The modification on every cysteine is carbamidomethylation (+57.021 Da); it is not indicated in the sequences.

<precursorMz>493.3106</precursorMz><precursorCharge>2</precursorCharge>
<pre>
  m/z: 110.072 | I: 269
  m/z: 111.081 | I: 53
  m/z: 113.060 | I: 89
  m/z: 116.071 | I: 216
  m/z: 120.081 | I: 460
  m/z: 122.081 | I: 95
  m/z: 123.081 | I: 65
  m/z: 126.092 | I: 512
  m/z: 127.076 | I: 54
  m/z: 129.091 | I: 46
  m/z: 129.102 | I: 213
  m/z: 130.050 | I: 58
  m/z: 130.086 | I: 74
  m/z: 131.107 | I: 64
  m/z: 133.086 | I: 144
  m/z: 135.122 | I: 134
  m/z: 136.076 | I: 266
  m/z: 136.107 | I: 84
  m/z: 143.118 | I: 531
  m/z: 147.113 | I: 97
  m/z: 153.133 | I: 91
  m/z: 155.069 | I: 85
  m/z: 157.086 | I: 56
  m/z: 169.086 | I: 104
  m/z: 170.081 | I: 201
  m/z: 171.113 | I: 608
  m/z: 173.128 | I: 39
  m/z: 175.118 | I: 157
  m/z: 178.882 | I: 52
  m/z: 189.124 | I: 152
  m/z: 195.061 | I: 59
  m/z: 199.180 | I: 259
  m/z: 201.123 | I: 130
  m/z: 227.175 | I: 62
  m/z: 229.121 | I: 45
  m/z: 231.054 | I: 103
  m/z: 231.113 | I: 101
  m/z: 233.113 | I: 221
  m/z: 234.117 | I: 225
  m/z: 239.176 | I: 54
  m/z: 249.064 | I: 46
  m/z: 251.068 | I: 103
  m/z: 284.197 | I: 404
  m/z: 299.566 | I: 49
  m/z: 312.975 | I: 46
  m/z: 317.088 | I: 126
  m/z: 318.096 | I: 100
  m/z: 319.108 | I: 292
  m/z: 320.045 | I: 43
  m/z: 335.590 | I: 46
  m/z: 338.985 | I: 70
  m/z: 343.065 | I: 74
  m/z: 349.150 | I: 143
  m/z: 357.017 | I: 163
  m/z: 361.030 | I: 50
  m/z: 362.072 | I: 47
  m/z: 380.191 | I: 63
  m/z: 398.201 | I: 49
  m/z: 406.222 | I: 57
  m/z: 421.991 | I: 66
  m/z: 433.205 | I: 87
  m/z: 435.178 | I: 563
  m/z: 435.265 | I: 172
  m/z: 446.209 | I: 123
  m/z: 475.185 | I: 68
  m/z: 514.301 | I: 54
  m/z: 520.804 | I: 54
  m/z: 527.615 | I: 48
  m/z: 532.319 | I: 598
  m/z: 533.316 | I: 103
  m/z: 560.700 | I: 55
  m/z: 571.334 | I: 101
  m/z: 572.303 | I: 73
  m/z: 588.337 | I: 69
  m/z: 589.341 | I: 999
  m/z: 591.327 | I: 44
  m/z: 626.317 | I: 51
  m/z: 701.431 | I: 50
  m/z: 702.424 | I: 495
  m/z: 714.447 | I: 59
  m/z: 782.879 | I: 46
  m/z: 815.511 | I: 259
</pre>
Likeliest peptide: AVLLGPPGAGK(+6)
Posterior probability: 0.99
PTMs: a heavy SILAC label on K11 | Explained intensity: 35% | Bonds covered: 6 of 10 | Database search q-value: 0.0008 | Source protein: Adenylate kinase 2, mitochondrial (Ak2, Q9WTP6) | Stretches of unproven order: A1-V2, P7-G10
Marked peaks: y1-H2O at 135.12; y1-NH3 at 136.11; a2 at 143.12; y1 at 153.13; b2 at 171.11; b3 at 284.20; int. PPGAG at 380.19; y5 at 435.27; y6 at 532.32; y7 at 589.34; y8 at 702.42; y9 at 815.51

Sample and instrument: Taxonomy: Mus musculus. The protease used was trypsin. Mass spectrometer: Orbitrap Exploris 480. Fragmentation method: HCD.